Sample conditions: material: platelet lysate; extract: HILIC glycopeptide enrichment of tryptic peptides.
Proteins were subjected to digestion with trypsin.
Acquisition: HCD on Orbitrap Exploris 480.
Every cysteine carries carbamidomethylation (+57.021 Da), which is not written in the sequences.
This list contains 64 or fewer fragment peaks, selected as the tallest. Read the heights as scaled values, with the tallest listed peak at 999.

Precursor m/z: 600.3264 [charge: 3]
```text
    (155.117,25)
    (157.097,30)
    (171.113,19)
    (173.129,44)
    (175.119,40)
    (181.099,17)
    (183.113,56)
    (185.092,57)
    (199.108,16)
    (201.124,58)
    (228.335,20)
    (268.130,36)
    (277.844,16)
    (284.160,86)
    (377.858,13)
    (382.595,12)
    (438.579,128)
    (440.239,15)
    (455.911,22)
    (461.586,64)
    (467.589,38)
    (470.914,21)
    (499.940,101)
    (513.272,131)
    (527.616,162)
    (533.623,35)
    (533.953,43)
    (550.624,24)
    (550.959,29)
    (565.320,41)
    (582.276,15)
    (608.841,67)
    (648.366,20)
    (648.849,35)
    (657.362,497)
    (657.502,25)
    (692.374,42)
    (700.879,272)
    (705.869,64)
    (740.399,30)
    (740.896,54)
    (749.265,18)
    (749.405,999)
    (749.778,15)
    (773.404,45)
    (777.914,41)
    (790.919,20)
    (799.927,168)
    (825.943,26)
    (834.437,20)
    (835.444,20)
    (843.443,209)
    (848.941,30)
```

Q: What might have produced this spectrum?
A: {"LSTPSPSSIRPVHHQR": 0.99}

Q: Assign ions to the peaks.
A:
m/z 157.097: int(PS-CO)
m/z 171.113: int(TP-CO)
m/z 173.129: a2
m/z 175.119: y1
m/z 181.099: int(TP-H2O)
m/z 183.113: b2-H2O
m/z 185.092: int(PS)
m/z 199.108: int(TP)
m/z 201.124: b2
m/z 284.160: b3-H2O
m/z 440.239: y3
m/z 499.940: y13+++
m/z 533.623: y14+++
m/z 533.953: y14+++ isotope
m/z 565.320: y9++
m/z 608.841: y10++
m/z 648.849: y11-NH3++
m/z 657.362: y11++
m/z 692.374: y12-NH3++
m/z 700.879: y12++
m/z 740.896: y13-NH3++
m/z 749.405: y13++
m/z 790.919: y14-H2O++
m/z 799.927: y14++
m/z 834.437: y15-H2O++
m/z 843.443: y15++